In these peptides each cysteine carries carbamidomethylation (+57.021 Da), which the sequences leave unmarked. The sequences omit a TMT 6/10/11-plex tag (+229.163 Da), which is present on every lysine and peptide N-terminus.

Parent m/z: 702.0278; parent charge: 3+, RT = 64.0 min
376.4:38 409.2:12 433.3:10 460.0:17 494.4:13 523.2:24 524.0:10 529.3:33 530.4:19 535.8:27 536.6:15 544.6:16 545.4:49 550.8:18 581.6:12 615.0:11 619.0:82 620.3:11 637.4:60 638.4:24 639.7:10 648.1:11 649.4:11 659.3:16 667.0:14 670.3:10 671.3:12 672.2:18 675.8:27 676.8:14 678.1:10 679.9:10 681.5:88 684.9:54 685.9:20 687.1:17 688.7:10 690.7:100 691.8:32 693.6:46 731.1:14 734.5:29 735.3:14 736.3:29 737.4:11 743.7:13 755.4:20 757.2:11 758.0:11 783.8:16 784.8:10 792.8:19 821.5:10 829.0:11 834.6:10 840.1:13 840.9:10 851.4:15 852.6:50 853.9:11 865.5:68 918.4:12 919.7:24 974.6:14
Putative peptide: DALPEYSTFDVNM[Oxidation]K [high]
Modifications: oxidation on M13 | Formula: C88[13C]8H148N18[15N]2O30S | Calculated monoisotopic mass: 2103.0600 Da | Intensity explained: 23% | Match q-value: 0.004 | From protein: Large ribosomal subunit protein bL19m (Mrpl19, Q9D338) | Location: 192-205 | Species: Mus musculus | Precursor neutral mass: 2103.062 Da
Identified fragments:
376.4 → y(1)
523.2 → y(2)
529.3 → b(3)
637.4 → y(3)
638.4 → y(3) 13C
684.9 → b(10)++
734.5 → b(11)++
736.3 → y(4)
755.4 → b(5)
851.4 → y(5)
918.4 → b(6)

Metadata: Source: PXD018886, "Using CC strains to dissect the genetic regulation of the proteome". The specimen is from Mus musculus. The sample: material: liver; strain: Collaborative Cross inbred strains (mixed); mixed: 10 Collaborative Cross mice of both sexes plus pooled reference channel. Proteins were proteolysed with trypsin. Fragmentation by CID; spectra measured on Orbitrap Fusion Lumos. Fragment tolerance: 0.5 m/z.